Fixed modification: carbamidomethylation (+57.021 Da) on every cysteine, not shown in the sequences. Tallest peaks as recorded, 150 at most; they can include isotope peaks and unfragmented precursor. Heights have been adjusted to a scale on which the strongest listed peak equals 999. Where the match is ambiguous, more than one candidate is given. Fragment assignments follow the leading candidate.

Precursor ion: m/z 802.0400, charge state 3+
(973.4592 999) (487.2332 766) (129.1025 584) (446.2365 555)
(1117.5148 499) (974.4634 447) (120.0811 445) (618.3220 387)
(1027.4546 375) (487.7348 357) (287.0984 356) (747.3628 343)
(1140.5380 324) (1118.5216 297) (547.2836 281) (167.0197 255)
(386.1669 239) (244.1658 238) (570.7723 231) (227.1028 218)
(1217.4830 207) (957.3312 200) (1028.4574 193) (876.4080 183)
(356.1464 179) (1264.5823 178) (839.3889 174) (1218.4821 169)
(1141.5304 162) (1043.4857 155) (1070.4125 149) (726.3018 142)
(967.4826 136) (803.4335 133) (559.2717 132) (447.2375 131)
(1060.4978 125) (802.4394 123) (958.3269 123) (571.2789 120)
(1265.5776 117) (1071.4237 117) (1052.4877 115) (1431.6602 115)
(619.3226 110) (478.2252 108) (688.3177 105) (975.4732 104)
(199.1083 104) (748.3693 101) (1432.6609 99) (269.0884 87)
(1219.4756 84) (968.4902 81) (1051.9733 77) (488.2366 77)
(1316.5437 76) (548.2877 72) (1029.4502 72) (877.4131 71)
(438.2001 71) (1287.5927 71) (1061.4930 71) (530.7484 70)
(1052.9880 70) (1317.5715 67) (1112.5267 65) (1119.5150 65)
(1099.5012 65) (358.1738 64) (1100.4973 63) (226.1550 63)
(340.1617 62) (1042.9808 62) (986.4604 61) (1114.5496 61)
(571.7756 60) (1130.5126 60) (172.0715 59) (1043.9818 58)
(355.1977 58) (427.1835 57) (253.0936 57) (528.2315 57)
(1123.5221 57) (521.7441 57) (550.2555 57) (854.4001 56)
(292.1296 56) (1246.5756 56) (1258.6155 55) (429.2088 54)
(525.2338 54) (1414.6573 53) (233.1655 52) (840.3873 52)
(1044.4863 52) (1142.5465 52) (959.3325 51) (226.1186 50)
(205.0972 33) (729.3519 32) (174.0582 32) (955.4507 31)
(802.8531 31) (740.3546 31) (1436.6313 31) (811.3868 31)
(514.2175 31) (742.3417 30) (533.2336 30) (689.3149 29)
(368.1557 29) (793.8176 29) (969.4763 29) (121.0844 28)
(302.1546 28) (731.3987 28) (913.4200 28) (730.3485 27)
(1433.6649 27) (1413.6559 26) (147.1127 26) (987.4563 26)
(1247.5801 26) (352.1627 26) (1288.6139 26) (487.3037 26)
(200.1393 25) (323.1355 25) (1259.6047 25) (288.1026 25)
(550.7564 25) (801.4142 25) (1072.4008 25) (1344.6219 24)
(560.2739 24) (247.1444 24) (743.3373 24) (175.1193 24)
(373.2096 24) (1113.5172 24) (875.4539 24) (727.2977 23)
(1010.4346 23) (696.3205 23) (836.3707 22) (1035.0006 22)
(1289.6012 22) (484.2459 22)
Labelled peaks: y1 +R 175.1193, y4 +PSS 446.2365, y5 +T 547.2836, y6 +A 618.3220, y7 +E 747.3628, y8 +E 876.4080, y9 +P 973.4592, y9++ 487.2332, y10 +S 1060.4978, y10++ 530.7484, y11 +G 1117.5148, y12 +F 1264.5823, b1 +[Acetyl]-M 174.0582, b2 +K 302.1546, b10 1027.4546, b11 +L 1140.5380, b11++ 570.7723, b13 +FG 1344.6219, b14 +S 1431.6602, y4-NH3 429.2088, y7-H2O 729.3519, y9-H2O 955.4507, y9-H2O++ 478.2252, y10-H2O++ 521.7441, y11-H2O 1099.5012, y11-H2O++ 550.2555, y12-H2O 1246.5756, y21-H2O++ 1042.9808, b10-NH3 1010.4346, b14-H2O 1413.6559, int(TP) 199.1083, int(FG) 205.0972, int(KP) 226.1550, int(PE) 227.1028, int(FGS) 292.1296, int(PEE) 356.1464, int(PEEA) 427.1835, int(PPGGE) 438.2001, int(PPGGES) 525.2338, int(PEEAT) 528.2315, Imm-F 120.0811, Imm-F isotope 121.0844, y4 isotope 447.2375, y9++ isotope 487.7348, y9++ 2nd isotope 488.2366, y5 isotope 548.2877, y11-H2O++ isotope 550.7564, b11++ isotope 571.2789, b11++ 2nd isotope 571.7756, y6 isotope 619.3226, y7-H2O isotope 730.3485, y7 isotope 748.3693, y8 isotope 877.4131, y9 isotope 974.4634, y9 2nd isotope 975.4732, b10 isotope 1028.4574, y10 isotope 1061.4930, y11-H2O isotope 1100.4973, y11 isotope 1118.5216, y11 2nd isotope 1119.5150, y12-H2O isotope 1247.5801, y12 isotope 1265.5776, b14 isotope 1432.6609, b14 2nd isotope 1433.6649
Proposed peptide: [Acetyl]-MKPPGGESSNLFGSPEEATPSSR
Est. probability: 99%
Not ruled out: nothing close
Calculated mass: 2403.1013 Da | Matched intensity: 60% | Cleavages seen: 13 of 22 | Taxon: Homo sapiens | Residues the ladder does not order: P3-N10, P20-S22

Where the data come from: Species: Homo sapiens. Ions fragmented via HCD.